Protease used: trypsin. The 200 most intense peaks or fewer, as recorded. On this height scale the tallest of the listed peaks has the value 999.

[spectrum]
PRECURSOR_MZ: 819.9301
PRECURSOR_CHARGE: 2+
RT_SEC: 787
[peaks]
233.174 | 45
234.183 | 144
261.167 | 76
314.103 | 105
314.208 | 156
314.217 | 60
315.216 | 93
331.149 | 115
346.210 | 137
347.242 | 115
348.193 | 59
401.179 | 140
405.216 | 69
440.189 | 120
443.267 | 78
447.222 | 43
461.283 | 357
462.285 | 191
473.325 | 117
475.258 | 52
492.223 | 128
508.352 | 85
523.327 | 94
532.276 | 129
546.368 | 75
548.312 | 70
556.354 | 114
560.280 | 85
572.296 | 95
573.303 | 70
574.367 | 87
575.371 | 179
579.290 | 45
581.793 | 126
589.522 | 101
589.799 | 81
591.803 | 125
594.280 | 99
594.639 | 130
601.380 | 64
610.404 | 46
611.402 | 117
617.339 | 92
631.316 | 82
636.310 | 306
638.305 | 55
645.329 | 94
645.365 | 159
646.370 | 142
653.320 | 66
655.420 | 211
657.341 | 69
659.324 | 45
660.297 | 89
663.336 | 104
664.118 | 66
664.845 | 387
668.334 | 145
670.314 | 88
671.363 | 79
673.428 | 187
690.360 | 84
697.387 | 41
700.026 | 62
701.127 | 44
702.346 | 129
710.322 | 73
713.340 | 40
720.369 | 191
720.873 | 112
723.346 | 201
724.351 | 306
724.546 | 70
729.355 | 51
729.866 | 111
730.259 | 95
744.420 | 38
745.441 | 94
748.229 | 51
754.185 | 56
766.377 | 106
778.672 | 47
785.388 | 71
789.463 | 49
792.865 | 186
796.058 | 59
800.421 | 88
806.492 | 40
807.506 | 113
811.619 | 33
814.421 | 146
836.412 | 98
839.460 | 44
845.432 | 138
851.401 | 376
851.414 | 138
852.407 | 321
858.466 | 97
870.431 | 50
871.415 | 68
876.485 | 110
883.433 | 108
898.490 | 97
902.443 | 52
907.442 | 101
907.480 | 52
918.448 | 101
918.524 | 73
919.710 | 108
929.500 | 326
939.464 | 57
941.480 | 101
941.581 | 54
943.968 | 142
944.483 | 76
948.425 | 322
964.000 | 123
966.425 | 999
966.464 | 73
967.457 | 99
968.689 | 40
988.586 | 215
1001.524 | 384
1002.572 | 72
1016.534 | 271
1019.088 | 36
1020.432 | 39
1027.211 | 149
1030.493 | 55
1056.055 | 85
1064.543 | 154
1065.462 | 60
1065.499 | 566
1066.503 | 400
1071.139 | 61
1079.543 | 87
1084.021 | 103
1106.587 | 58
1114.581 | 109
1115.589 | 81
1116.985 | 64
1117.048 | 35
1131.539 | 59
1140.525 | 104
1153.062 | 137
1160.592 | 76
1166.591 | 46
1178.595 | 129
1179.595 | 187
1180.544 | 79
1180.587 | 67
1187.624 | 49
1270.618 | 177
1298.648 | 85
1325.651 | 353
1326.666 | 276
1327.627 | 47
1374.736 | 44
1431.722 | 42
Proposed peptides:
#1 TVIFIVDQSGSM[Oxidation]LGR: very strong, 99%
Elemental formula: C71H119N19O23S
Theoretical neutral mass: 1637.8447 Da
Precursor mass error: +0.6 ppm
Backbone bonds with an ion: 8 of 14
Order taken from the database: T1-I3, S11-R15
Ions assigned:
mz,ion
314.208,b3
443.267,b4-H2O
461.283,b4
462.285,b4 M+1
475.258,int(FIVD)
546.368,a5
556.354,b5-H2O
574.367,b5
579.290,y5
589.799,y11 2+
636.310,y6
655.420,b6-H2O
663.336,y12 2+
673.428,b6
723.346,y7
851.401,y8
852.407,y8 M+1
898.490,b8-H2O
948.425,y9-H2O
966.425,y9
1065.499,y10
1066.503,y10 M+1
1114.581,y11-CH4SO
1115.589,y11-CH4SO M+1
1160.592,y11-H2O
1178.595,y11
1179.595,y11 M+1
1325.651,y12
1374.736,y13-CH4SO